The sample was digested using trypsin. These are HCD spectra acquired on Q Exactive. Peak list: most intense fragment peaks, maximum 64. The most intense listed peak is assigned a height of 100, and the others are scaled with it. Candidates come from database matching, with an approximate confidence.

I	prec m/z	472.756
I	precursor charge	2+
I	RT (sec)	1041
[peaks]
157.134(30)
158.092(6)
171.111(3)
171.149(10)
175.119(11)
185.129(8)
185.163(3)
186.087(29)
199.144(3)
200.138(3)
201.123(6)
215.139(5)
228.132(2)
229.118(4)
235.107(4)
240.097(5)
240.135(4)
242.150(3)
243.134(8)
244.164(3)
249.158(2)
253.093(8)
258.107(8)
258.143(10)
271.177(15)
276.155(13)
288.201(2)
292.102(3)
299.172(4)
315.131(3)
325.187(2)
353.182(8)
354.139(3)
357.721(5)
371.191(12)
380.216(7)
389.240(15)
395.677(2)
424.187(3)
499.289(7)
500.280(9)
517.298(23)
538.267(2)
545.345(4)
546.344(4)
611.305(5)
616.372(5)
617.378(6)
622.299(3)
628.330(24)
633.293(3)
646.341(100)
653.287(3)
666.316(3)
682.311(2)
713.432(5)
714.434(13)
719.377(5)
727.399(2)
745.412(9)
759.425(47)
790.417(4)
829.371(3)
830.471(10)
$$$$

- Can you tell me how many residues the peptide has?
  9 residues.

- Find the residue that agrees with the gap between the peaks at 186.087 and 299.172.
  The spacing comes out at 113.085. That corresponds to leucine or isoleucine (L/I), residue mass 113.084.

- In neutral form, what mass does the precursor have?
  It is 943.497 Da, since (m/z − 1.00728) × 2 gives that value.

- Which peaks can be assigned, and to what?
  276.155	y2 +EK
389.240	y3 +L
517.298	y4 +Q
646.341	y5 +E
759.425	y6 +I
380.216	y6++
186.087	b3 +GGA
299.172	b4 +I
258.143	y2-H2O
499.289	y4-H2O
628.330	y5-H2O
538.267	b6-H2O
158.092	a3
271.177	a4
157.134	int(AI-CO)
185.129	int(AI)
215.139	int(IE-CO)
240.097	int(EQ-H2O)
242.150	int(QL)
243.134	int(IE)
258.107	int(EQ)
353.182	int(IEQ-H2O)
371.191	int(IEQ)

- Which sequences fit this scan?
  GGAIEQLEK - near certain

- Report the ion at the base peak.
  Assignment for m/z 646.341: y5, i.e. the last 5 residues (EQLEK), charge 1+.

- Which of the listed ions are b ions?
  b3 and b4.